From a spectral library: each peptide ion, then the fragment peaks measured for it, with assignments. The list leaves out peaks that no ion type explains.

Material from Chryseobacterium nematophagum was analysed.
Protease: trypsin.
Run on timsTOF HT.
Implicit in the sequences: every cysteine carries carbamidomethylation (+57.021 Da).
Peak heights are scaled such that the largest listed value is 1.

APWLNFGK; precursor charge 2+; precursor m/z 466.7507
327.185 / 0.042 (a3), 351.204 / 0.098 (y3), 511.268 / 0.137 (internal PWLN), 578.327 / 0.522 (y5), 747.378 / 0.123 (y6-NH3), 764.409 / 1.000 (y6), 861.461 / 0.475 (y7)
Match confidence: very likely

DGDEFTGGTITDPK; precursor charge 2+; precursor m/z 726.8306
244.166 / 0.102 (y2), 288.082 / 0.209 (b3), 359.190 / 0.046 (y3), 389.129 / 0.110 (a4), 392.147 / 0.038 (internal DEF), 399.115 / 0.089 (b4-H2O), 417.125 / 0.217 (b4), 460.241 / 0.102 (y4)
536.202 / 0.080 (a5), 546.190 / 0.043 (b5-H2O), 564.196 / 0.246 (b5), 573.325 / 0.117 (y5), 647.230 / 0.072 (b6-H2O), 665.240 / 0.117 (b6), 674.373 / 0.095 (y6), 731.396 / 0.218 (y7)
779.283 / 0.043 (b8), 788.416 / 0.827 (y8), 862.322 / 0.050 (b9-H2O), 871.448 / 0.042 (y9-H2O), 889.463 / 1.000 (y9), 1018.521 / 0.054 (y10-H2O), 1036.533 / 0.518 (y10), 1165.573 / 0.077 (y11)
1191.483 / 0.048 (b12-H2O)
Match confidence: near certain

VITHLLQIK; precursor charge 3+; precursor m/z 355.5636
370.248 / 0.307 (y3-H2O), 371.229 / 0.222 (y3-NH3), 376.244 / 1.000 (y6²⁺), 465.284 / 0.179 (internal ITHL), 483.318 / 0.354 (y8²⁺), 501.341 / 0.830 (y4), 614.415 / 0.349 (y5)
Match confidence: very likely

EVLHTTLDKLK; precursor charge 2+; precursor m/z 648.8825
388.291 / 0.065 (y3), 451.267 / 0.034 (a4), 479.263 / 0.067 (b4), 503.320 / 0.031 (y4), 566.825 / 0.039 (b10-H2O²⁺), 575.823 / 0.030 (b10²⁺), 580.317 / 0.044 (b5), 663.343 / 0.045 (b6-H2O)
681.351 / 0.037 (b6), 717.453 / 0.064 (y6), 776.438 / 0.021 (b7-H2O), 794.437 / 0.033 (b7), 800.488 / 0.027 (y7-H2O), 818.497 / 0.233 (y7), 891.462 / 0.022 (b8-H2O), 909.471 / 0.105 (b8)
937.547 / 0.078 (y8-H2O), 955.557 / 0.307 (y8), 1019.549 / 0.026 (b9-H2O), 1037.566 / 0.051 (b9), 1050.635 / 0.084 (y9-H2O), 1068.643 / 0.229 (y9), 1133.640 / 0.020 (b10-NH3), 1150.642 / 0.101 (b10)
1167.705 / 0.066 (y10), 1296.755 / 1.000 (precursor)
Match confidence: near certain